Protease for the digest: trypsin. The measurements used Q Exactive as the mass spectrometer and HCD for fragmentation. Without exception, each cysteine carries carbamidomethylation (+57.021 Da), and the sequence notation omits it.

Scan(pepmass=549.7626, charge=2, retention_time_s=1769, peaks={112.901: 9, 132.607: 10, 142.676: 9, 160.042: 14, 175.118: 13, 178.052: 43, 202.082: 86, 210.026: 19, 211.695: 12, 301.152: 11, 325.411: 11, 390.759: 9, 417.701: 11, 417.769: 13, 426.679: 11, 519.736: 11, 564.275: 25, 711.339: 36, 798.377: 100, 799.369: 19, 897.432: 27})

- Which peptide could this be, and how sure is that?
  SNVSFSSQSR
P(correct): 99%
Alternatives: -

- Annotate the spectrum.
  y1 = 175.118, b2 = 202.082, b3 = 301.152, y5 = 564.275, y6 = 711.339, y7 = 798.377, y8 = 897.432

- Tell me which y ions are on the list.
  y1, y5, y6, y7 and y8.

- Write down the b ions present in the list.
  b2 and b3.